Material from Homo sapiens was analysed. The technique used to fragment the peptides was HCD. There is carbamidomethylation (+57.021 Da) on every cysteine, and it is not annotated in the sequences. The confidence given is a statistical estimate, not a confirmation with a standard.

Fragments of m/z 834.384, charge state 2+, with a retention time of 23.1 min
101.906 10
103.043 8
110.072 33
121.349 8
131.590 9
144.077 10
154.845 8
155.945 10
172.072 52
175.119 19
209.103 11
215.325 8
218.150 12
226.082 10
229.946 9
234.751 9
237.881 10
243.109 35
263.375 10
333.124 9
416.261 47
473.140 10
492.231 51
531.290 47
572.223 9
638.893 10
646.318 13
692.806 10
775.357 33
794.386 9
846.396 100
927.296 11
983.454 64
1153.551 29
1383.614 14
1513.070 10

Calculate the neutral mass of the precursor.
1666.753 Da, where the mass equals 2 times (m/z − 1.00728).

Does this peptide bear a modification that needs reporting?
No, nothing to report.

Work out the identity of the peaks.
y1 +R 175.119
y3 +QL 416.261
y4 +D 531.290
y5 +D 646.318
y6 +E 775.357
y7 +A 846.396
y8 +H 983.454
y8^2 492.231
y10 +GL 1153.551
y12 +DD 1383.614
b2 +NG 172.072
a2 144.077
HA internal 209.103
immonium H 110.072

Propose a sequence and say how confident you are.
NGIDDGLHAEDDQLR, high, 99%

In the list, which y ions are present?
y1, y3, y4, y5, y6, y7, y8, y10 and y12.